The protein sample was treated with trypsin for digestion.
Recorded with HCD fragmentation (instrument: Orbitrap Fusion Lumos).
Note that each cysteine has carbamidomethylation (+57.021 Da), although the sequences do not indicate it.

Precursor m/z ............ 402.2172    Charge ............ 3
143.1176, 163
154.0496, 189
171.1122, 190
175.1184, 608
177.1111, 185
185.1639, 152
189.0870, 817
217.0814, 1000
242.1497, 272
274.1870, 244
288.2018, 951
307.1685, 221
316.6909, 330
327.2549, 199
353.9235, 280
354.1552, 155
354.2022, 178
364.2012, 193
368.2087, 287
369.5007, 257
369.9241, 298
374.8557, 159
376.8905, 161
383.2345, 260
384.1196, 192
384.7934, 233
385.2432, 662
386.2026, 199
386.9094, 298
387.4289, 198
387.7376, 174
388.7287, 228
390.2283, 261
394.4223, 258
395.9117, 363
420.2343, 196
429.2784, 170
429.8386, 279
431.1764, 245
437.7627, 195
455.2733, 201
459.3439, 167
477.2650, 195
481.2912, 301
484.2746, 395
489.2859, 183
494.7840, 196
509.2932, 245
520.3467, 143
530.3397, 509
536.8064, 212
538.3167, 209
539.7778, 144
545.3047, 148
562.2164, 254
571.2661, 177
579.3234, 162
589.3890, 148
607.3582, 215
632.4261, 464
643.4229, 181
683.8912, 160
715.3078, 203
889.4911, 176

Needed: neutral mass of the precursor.
In daltons, 1203.630, from (m/z − 1.00728) × 3.

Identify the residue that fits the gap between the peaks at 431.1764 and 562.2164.
Measured gap 131.0400 versus residue mass 131.0405: a match to methionine (M).

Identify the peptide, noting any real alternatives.
* SEVDMLK(+114.04)IR 99%

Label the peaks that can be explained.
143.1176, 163 ?
154.0496, 189 ?
171.1122, 190 ?
175.1184, 608 y1
177.1111, 185 ?
185.1639, 152 ?
189.0870, 817 a2
217.0814, 1000 b2
242.1497, 272 ?
274.1870, 244 ?
288.2018, 951 y2
307.1685, 221 ?
316.6909, 330 ?
327.2549, 199 ?
353.9235, 280 ?
354.1552, 155 ?
354.2022, 178 ?
364.2012, 193 ?
368.2087, 287 ?
369.5007, 257 ?
369.9241, 298 ?
374.8557, 159 ?
376.8905, 161 ?
383.2345, 260 ?
384.1196, 192 ?
384.7934, 233 ?
385.2432, 662 ?
386.2026, 199 ?
386.9094, 298 ?
387.4289, 198 ?
387.7376, 174 y5²⁺
388.7287, 228 ?
390.2283, 261 ?
394.4223, 258 ?
395.9117, 363 ?
420.2343, 196 ?
429.2784, 170 ?
429.8386, 279 ?
431.1764, 245 b4
437.7627, 195 ?
455.2733, 201 ?
459.3439, 167 ?
477.2650, 195 ?
481.2912, 301 ?
484.2746, 395 ?
489.2859, 183 ?
494.7840, 196 y7²⁺
509.2932, 245 ?
520.3467, 143 ?
530.3397, 509 y3
536.8064, 212 ?
538.3167, 209 ?
539.7778, 144 ?
545.3047, 148 ?
562.2164, 254 b5
571.2661, 177 ?
579.3234, 162 ?
589.3890, 148 ?
607.3582, 215 ?
632.4261, 464 ?
643.4229, 181 y4
683.8912, 160 ?
715.3078, 203 ?
889.4911, 176 y6

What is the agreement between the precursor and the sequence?
The error is +1.3 ppm relative to the theoretical m/z of 402.2167.